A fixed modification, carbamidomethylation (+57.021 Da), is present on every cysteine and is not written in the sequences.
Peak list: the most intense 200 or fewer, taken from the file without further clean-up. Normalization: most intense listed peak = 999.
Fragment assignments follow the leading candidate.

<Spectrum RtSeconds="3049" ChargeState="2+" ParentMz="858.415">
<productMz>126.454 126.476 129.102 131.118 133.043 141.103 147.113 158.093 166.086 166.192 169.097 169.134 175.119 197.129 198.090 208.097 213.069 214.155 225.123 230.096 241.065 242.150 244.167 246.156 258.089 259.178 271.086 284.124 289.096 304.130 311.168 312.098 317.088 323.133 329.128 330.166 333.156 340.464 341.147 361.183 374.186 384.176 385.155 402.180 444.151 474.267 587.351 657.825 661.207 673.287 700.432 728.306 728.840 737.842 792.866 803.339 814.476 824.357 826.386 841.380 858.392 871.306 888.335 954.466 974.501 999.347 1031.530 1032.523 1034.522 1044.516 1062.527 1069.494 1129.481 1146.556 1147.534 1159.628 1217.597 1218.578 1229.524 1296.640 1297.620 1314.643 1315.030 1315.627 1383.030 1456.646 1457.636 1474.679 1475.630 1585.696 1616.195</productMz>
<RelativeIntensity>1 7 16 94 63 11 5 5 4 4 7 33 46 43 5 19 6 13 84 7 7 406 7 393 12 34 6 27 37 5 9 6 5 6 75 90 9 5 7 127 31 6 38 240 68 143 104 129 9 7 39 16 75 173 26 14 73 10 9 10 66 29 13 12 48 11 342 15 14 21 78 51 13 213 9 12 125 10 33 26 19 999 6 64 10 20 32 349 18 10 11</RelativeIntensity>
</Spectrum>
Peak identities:
* 133.043 = imm C(cam)
* 141.103 = internal-PA-CO
* 158.093 = y_1-NH3+
* 169.097 = internal-PA
* 175.119 = y_1+
* 214.155 = a_2+
* 225.123 = b_2-NH3+
* 230.096 = internal-CP-CO
* 242.150 = b_2+
* 246.156 = y_2+
* 258.089 = internal-CP
* 284.124 = internal-PAD
* 289.096 = internal-QC
* 329.128 = internal-CPA
* 341.147 = internal-PADG
* 361.183 = y_3+
* 374.186 = a_3+
* 385.155 = b_3-NH3+
* 402.180 = b_3+
* 444.151 = internal-CPAD
* 474.267 = y_4+
* 587.351 = y_5+
* 657.825 = y_12++
* 700.432 = y_6+
* 728.840 = y_13-H2O++
* 737.842 = y_13++
* 792.866 = y_14-H2O++
* 814.476 = y_7+
* 974.501 = y_8+
* 1031.530 = y_9+
* 1129.481 = b_10+
* 1146.556 = y_10+
* 1217.597 = y_11+
* 1296.640 = y_12-H2O+
* 1297.620 = y_12-NH3+
* 1314.643 = y_12+
* 1474.679 = y_13+
* 1585.696 = y_14-NH3+
Top hit: IQCPADGCNLIIDAR [firm]
Modifications: only the fixed ones; Formula: C70H118N22O24S2; Matched intensity: 81%; Backbone bonds with an ion: 13 of 14; Protein: RBR-type E3 ubiquitin transferase (SMACR_05909, A0A8S8ZU33); Location: 183-197; Observed mass: 1714.815 Da; Stretches of unproven order: I1-Q2

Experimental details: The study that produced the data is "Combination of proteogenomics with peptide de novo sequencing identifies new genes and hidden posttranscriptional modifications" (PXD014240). The sample is from Sordaria macrospora. Proteogenomics study refining the genome annotation of the model fungus Sordaria macrospora by combining database searches, six-frame translation and de novo peptide sequencing. Wild-type mycelium was grown in different media (BMM, CM, SWG) and for different times (2 to 7 days) to cover developmental and physiological states, including detection of A-to-I RNA editing events. Experimental condition: strain: R19027 (wild type); genotype: wild type; genome: PRJNA391581; material: mycelium; time: 7 days; medium: BMM liquid medium; method: trypsin digestion, pH 8. The protease here was trypsin.